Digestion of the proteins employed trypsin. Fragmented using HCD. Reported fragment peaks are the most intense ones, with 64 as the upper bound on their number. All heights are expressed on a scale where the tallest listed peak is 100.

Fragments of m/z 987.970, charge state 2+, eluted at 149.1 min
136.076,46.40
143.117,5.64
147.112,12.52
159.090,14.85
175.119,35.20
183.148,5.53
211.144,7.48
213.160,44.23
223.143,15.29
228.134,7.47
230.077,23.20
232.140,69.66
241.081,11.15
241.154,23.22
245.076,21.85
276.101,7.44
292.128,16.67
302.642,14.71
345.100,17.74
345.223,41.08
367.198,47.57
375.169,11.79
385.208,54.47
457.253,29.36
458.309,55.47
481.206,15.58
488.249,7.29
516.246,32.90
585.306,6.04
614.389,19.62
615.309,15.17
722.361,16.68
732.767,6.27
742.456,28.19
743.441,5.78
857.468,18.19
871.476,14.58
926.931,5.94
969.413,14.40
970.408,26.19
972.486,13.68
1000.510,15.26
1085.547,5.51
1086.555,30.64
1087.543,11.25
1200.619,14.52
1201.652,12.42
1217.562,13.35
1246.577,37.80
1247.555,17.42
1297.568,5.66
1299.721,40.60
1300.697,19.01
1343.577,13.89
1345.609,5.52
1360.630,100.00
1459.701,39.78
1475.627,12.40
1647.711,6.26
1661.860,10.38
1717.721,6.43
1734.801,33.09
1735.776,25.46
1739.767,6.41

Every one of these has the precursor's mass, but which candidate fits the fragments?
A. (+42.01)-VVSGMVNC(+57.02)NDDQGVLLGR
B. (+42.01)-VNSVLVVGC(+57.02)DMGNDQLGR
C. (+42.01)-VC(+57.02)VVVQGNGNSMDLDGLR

Option A: (+42.01)-VVSGMVNC(+57.02)NDDQGVLLGR. b and y ions with a match: 16 for A, 4 for B and 2 for C.

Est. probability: 99%
Fragment matches: {"175.119": "y1", "232.140": "y2", "345.223": "y3", "458.309": "y4", "614.389": "y6", "742.456": "y7", "857.468": "y8", "1086.555": "y10", "1246.577": "y11", "1360.630": "y12", "1459.701": "y13", "1734.801": "y16", "241.154": "b2", "385.208": "b4", "516.246": "b5", "615.309": "b6", "1343.577": "y12-NH3", "223.143": "b2-H2O", "367.198": "b4-H2O", "213.160": "a2", "230.077": "internal ND", "276.101": "internal SGM", "375.169": "internal VSGM"}